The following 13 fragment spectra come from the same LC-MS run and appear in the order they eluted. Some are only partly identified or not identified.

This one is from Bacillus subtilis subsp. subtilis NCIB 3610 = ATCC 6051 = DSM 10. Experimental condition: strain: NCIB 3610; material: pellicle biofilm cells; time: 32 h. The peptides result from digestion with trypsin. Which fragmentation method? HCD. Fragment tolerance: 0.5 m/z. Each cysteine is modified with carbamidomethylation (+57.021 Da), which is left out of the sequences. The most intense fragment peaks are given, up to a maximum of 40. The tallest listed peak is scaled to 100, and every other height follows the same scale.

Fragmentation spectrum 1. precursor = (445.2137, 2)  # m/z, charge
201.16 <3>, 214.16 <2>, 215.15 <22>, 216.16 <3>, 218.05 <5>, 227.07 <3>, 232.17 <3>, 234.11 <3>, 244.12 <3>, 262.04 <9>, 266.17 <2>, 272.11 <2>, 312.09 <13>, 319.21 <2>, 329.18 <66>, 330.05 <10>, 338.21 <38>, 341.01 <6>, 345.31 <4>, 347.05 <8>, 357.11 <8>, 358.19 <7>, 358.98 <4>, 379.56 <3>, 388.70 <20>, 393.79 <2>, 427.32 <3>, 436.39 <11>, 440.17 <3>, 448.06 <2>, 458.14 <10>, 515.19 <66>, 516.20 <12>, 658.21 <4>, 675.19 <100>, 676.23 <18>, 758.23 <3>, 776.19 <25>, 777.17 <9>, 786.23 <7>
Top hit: LTCGEPGR
ID confidence: 99%
Also possible: none close
Explained intensity: 83%
Fragment annotation: y2 at 232.17, y3 at 329.18, y4 at 458.14, y5 at 515.19, y6 at 675.19, y6(2+) at 338.21, y7 at 776.19, y7(2+) at 388.70, b2 at 215.15, y2-18 at 214.16, y3-17 at 312.09, y4-18 at 440.17, y7-18 at 758.23, b3-18 at 357.11, a3 at 347.05, prec-18(2+) at 436.39, y5 13C at 516.20, y6 13C at 676.23, y7 13C at 777.17

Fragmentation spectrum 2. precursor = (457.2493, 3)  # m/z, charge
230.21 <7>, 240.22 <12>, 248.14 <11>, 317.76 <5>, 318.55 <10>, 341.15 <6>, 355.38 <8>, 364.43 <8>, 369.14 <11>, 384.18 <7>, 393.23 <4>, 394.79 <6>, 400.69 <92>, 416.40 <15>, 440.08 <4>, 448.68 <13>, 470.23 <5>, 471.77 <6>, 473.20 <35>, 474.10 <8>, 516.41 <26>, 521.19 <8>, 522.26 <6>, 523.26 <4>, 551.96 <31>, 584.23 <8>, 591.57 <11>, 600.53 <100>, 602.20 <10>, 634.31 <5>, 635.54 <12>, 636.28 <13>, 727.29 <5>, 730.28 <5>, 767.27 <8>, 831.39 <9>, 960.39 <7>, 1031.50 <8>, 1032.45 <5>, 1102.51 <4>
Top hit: VAPAAETKEPQTK
ID confidence: 99%
Also possible: none close
Explained intensity: 74%
Fragment annotation: y2 at 248.14, y4 at 473.20, y5 at 602.20, y6 at 730.28, y7 at 831.39, y7(2+) at 416.40, y8 at 960.39, y9 at 1031.50, y9(2+) at 516.41, y10 at 1102.51, y10(2+) at 551.96, y11(2+) at 600.53, y11(3+) at 400.69, y12(2+) at 636.28, y5-18 at 584.23, y8-18(2+) at 471.77, b6-18 at 521.19, a3 at 240.22, y4 13C at 474.10, y9 13C at 1032.45

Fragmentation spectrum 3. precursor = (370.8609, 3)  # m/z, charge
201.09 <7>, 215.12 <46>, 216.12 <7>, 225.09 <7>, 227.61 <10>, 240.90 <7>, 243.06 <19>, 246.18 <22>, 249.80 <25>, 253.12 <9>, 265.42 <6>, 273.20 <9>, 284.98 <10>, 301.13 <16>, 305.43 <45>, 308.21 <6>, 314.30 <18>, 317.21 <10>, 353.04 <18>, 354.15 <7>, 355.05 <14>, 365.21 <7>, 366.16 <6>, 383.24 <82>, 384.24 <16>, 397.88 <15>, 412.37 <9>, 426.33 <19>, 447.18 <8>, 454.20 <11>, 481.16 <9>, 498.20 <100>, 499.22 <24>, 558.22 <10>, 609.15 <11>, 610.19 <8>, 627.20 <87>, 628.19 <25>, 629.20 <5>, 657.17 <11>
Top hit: HYEQVHGIK
ID confidence: 99%
Also possible: none close
Explained intensity: 13%
Fragment annotation: y3 at 317.21, y4 at 454.20, y4(2+) at 227.61, b2 at 301.13, b4 at 558.22, b6(2+) at 397.88, b7(2+) at 426.33, a2 at 273.20

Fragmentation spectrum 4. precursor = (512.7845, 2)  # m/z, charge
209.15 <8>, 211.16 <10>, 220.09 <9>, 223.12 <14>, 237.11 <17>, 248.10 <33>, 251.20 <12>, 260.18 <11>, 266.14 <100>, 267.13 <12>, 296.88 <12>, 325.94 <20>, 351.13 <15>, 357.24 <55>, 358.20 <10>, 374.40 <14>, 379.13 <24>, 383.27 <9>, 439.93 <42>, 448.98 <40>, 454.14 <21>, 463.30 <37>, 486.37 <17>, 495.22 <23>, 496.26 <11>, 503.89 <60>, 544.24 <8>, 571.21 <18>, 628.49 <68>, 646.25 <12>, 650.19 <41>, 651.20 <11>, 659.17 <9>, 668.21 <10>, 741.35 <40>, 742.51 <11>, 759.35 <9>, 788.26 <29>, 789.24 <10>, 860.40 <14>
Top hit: GAHIGTMPLK
ID confidence: 99%
Also possible: none close
Explained intensity: 54%
Fragment annotation: y2 at 260.18, y3 at 357.24, y6 at 646.25, y7 at 759.35, y8(2+) at 448.98, b3 at 266.14, b4 at 379.13, b7 at 668.21, y5-18 at 571.21, b3-18 at 248.10, b7-18 at 650.19, b9-18 at 860.40, a4 at 351.13, b9(2+) or y8-18(2+) at 439.93, prec-18(2+) at 503.89, y3 13C at 358.20, b7-18 13C at 651.20

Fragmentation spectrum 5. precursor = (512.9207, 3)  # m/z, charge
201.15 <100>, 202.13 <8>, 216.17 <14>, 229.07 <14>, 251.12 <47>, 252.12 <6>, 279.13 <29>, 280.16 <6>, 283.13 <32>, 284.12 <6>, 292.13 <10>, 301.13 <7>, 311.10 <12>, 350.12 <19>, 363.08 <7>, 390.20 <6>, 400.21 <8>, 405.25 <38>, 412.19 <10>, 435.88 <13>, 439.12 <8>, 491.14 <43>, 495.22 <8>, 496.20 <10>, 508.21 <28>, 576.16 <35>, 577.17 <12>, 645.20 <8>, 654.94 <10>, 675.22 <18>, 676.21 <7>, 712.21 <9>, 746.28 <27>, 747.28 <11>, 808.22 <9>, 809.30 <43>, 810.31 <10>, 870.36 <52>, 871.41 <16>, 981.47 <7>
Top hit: DIFYQPQHPYTK
ID confidence: 90%
Also possible: none close
Explained intensity: 38%
Fragment annotation: y4 at 508.21, y5 at 645.20, y7 at 870.36, y7(2+) at 435.88, y10(2+) at 654.94, b2 at 229.07, y8-17 at 981.47, b6-18 at 746.28, a2 at 201.15, b6-18 13C at 747.28, y7 13C at 871.41

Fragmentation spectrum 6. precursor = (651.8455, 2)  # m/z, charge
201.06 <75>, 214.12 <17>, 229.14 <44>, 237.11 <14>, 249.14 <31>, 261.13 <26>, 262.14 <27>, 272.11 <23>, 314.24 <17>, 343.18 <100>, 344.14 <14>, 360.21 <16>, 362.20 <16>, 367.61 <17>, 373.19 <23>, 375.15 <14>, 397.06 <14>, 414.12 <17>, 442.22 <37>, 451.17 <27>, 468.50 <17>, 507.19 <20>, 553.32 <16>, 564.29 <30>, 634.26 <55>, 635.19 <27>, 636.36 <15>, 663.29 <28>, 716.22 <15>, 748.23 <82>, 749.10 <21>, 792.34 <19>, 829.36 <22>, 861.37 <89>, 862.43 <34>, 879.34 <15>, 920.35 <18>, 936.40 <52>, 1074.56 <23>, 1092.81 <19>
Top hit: DINVINGGFTPR
ID confidence: 99%
Also possible: none close
Explained intensity: 56%
Fragment annotation: y2 at 272.11, y3 at 373.19, y6 at 634.26, y7 at 748.23, y7(2+) at 375.15, y8 at 861.37, y10 at 1074.56, b2 at 229.14, b3 at 343.18, b4 at 442.22, a2 at 201.06, a4 at 414.12, y6 13C at 635.19, y7 13C at 749.10, y8 13C at 862.43

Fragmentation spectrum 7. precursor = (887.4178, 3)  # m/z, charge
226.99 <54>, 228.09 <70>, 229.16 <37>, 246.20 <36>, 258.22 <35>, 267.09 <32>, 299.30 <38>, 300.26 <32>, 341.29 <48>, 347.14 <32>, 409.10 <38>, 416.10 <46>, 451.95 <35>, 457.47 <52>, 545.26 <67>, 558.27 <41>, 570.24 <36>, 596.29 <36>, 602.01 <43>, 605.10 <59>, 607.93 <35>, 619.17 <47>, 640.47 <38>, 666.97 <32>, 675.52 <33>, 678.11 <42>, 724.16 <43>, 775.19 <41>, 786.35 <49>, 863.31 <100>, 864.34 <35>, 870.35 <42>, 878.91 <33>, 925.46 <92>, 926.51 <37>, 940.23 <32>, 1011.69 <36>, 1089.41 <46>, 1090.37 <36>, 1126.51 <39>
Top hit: VQALGHAGEPEFLVSGETDQGEMMK
ID confidence: 90%
Also possible: none close
Explained intensity: 32%
Fragment annotation: y3 at 409.10, y14(2+) at 786.35, b2 at 228.09, b9 at 863.31, b11 at 1089.41, b11(2+) at 545.26, b12(2+) at 619.17, b13(2+) at 675.52, b22(2+) at 1126.51, b9 13C at 864.34, b11 13C at 1090.37

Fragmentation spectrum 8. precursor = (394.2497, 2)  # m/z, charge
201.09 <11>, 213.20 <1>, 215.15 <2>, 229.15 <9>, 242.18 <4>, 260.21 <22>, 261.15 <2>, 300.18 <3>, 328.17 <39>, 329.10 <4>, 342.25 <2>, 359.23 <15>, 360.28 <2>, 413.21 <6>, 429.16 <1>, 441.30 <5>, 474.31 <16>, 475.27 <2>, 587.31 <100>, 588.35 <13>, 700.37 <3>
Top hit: SILDVIK
ID confidence: 90%
Also possible: SLIDVLK (confidence 10%)
The I/L forms fit the peaks equally well.
Explained intensity: 73%
Fragment annotation for the first candidate: y2 at 260.21, y3 at 359.23, y4 at 474.31, y5 at 587.31, y6 at 700.37, b2 at 201.09, b4 at 429.16, y2-18 at 242.18, y3-17 at 342.25, y3 13C at 360.28, y4 13C at 475.27, y5 13C at 588.35

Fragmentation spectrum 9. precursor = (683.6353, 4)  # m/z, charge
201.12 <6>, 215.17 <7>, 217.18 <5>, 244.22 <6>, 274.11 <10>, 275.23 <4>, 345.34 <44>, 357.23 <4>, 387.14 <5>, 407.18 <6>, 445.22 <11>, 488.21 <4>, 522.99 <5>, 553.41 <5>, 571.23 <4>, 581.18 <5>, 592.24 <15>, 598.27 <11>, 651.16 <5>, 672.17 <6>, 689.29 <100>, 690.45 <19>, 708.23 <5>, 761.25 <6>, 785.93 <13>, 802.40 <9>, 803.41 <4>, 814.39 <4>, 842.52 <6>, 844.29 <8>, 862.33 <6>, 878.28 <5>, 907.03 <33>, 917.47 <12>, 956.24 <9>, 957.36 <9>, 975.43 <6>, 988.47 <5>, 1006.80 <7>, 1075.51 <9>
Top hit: ITFSGTLTVGALAEELGKEPSELIKK
ID confidence: 45%
Also possible: ITFSGTLTVGALAEELGKEPSEIIKK (confidence 45%)
The I/L forms fit the peaks equally well.
Fragment annotation for the first candidate: y7 at 814.39, y14(2+) at 785.93, y15(2+) at 842.52, y16(2+) at 878.28, y18(2+) at 956.24, y19(2+) at 1006.80, b2 at 215.17, b16(2+) at 802.40, b5-18 at 488.21

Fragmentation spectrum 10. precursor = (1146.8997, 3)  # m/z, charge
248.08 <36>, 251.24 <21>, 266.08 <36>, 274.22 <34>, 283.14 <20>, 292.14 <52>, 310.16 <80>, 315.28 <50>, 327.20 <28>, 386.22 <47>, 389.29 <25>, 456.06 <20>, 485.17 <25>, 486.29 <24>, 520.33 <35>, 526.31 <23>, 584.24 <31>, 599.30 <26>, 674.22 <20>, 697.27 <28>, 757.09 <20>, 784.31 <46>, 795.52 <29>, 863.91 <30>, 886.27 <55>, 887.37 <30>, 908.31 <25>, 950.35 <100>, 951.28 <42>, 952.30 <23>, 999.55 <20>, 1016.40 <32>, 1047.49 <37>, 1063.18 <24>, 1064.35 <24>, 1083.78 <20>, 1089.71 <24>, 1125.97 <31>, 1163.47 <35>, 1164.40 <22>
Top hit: ATHPLFQIMLAFQNTPDAELHLPDM[+15.9949]ESSLR
ID confidence: 90%
Also possible: none close
Explained intensity: 33%
Fragment annotation: y8 at 950.35, y15(2+) at 863.91, y28(3+) at 1089.71, b3 at 310.16, b5 at 520.33, b7 at 795.52, b8 at 908.31, b3-18 at 292.14, b4-18 or b7-18(2+) at 389.29, y8 13C at 951.28

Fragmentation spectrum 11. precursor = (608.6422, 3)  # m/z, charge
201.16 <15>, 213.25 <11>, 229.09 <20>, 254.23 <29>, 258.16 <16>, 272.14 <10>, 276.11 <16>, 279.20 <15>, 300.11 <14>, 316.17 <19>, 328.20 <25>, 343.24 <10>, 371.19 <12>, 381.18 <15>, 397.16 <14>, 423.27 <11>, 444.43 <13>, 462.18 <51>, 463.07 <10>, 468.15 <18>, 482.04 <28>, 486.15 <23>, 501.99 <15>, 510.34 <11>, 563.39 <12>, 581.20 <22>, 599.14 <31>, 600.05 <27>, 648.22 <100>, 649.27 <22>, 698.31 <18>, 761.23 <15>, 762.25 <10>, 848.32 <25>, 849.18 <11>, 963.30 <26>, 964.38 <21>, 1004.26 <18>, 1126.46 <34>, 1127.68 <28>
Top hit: ASLVDIVYDSLWGEEK
ID confidence: 99%
Also possible: none close
Explained intensity: 59%
Fragment annotation: y2 at 276.11, y4 at 462.18, y5 at 648.22, y6 at 761.23, y6(2+) at 381.18, y7 at 848.32, y8 at 963.30, y8(2+) at 482.04, y9 at 1126.46, b3 at 272.14, b4 at 371.19, b5 at 486.15, b6 at 599.14, b6(2+) at 300.11, b7 at 698.31, b5-18 at 468.15, b6-18 at 581.20, y4 13C at 463.07, y5 13C at 649.27, y7 13C at 849.18

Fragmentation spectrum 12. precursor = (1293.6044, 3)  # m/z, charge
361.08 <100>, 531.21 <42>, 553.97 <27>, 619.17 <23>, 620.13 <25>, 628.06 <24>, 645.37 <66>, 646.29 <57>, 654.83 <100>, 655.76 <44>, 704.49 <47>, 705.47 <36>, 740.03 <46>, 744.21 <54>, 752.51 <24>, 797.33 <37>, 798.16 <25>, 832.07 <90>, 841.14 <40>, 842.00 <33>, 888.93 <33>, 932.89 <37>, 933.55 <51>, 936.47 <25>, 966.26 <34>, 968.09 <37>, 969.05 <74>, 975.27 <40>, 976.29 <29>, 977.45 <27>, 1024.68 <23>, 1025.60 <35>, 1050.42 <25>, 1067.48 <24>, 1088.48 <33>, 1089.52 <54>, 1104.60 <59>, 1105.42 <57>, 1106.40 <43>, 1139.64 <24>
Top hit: LSAHCHDDLGMAVANSLAAIENGADQIECAVNGIGER
ID confidence: 90%
Also possible: none close
Explained intensity: 49%
Fragment annotation: y3 at 361.08, y5 at 531.21, y6 at 645.37, y7 at 744.21, y9 at 975.27, y10 at 1104.60, b8 at 936.47, b10(2+) at 553.97, b11(2+) at 619.17, b12(2+) at 654.83, b13(2+) at 704.49, b14(2+) at 740.03, b18(2+) at 932.89, b19(2+) at 968.09, b20(2+) at 1024.68, b28(3+) at 969.05, y9 13C at 976.29

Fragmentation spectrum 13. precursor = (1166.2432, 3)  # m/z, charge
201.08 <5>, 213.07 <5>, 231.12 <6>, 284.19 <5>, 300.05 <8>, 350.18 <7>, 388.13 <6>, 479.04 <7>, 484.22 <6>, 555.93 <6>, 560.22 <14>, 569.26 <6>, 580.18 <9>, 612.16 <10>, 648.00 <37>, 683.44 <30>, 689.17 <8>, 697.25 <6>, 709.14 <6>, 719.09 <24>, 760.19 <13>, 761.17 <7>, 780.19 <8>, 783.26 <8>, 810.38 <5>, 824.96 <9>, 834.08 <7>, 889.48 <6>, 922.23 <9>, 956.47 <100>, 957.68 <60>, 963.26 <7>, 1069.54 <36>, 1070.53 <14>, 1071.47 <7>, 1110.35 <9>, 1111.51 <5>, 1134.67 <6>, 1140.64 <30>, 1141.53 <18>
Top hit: APVNSDYTDFLAAAETESFDVIALPVAEGDQLK
ID confidence: 90%
Also possible: none close
Explained intensity: 69%
Fragment annotation: y3 at 388.13, y5 at 560.22, y6 at 689.17, y7 at 760.19, y9 at 956.47, y10 at 1069.54, y11 at 1140.64, b9 at 963.26, b10 at 1110.35, b11(2+) at 612.16, b12(2+) at 648.00, b13(2+) at 683.44, b15(2+) at 783.26, b16(2+) at 834.08, b16-18(2+) at 824.96, b17-18(2+) at 889.48, b14(2+) or a7 at 719.09, y7 13C at 761.17, y10 13C at 1070.53, b10 13C at 1111.51, y11 13C at 1141.53